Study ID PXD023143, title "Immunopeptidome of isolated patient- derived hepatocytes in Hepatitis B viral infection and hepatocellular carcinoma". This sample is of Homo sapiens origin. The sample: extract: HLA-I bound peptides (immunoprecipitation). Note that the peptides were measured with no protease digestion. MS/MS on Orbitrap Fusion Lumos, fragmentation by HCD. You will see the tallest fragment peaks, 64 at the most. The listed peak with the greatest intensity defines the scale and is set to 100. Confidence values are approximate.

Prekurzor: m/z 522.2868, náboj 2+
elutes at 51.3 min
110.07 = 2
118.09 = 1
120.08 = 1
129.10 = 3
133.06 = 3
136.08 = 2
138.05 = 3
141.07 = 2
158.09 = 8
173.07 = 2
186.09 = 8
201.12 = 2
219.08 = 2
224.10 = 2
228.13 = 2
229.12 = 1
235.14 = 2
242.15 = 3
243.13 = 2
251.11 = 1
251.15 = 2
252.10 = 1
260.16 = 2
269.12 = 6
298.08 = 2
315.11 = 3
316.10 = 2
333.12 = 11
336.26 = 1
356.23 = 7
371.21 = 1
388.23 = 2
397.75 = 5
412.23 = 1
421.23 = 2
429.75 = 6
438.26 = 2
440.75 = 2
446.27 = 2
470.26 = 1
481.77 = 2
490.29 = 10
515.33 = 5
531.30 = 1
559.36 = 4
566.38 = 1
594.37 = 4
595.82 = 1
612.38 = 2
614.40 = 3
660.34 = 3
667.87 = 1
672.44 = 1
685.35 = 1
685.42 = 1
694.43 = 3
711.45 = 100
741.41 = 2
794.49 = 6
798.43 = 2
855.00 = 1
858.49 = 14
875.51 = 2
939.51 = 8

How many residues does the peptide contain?
Residues: 9.

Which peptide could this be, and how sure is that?
NAM(ox)PVRLQV, probability 0.99

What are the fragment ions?
  118.09 y1
  158.09 a2
  186.09 b2
  219.08 int. AM(ox)
  228.13 y2-H2O
  229.12 y2-NH3
  242.15 int. LQ
  269.12 b3-CH4SO
  315.11 b3-H2O
  316.10 b3-NH3
  333.12 b3
  356.23 y6++
  397.75 y7-CH4SO++
  421.23 y7-NH3++
  429.75 y7++
  490.29 precursor-CH4SO++
  515.33 y4
  594.37 int. PVRLQ
  614.40 y5
  685.35 b6
  694.43 y6-NH3
  711.45 y6
  794.49 y7-CH4SO
  798.43 b7
  858.49 y7